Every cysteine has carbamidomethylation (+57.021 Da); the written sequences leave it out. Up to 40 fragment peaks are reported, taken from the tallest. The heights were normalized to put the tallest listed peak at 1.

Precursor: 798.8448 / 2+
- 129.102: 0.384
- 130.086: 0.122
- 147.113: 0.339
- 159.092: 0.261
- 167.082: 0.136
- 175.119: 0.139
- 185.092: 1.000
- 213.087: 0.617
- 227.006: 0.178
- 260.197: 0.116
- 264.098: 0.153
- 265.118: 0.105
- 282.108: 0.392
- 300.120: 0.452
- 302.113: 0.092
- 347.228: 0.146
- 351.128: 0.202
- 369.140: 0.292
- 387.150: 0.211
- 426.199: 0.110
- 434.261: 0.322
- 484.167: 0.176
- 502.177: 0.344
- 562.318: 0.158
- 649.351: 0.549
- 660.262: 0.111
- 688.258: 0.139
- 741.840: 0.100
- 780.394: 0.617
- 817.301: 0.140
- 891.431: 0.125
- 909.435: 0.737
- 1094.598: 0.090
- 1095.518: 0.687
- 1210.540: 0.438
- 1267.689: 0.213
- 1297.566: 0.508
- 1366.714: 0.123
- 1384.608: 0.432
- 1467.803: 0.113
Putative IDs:
* DPSSDWEMSQSSIK (confidence 0.99)
Chemical formula: C66H101N17O27S
Calculated monoisotopic mass: 1595.6774 Da
Error: -1.4 ppm
Backbone bonds with an ion: 12 of 13
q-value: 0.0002
Protein's organism: Homo sapiens
Observed mass: 1595.675 Da
Order not fixed by the main ion series: D1-P2
Peaks accounted for: 129.10 y1-H2O, 130.09 y1-NH3, 147.11 y1, 159.09 imm. W, 185.09 a2, 213.09 b2, 260.20 y2, 282.11 b3-H2O, 300.12 b3, 302.11 internal DW, 347.23 y3, 369.14 b4-H2O, 387.15 b4, 434.26 y4, 484.17 b5-H2O, 502.18 b5, 562.32 y5, 649.35 y6, 660.26 a6, 688.26 b6, 780.39 y7, 817.30 b7, 891.43 y8-H2O, 909.44 y8, 1095.52 y9, 1210.54 y10, 1297.57 y11, 1384.61 y12

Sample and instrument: The specimen is from Homo sapiens. Digestion of the proteins employed trypsin. Fragment spectra were generated by HCD and measured on Orbitrap Exploris 480.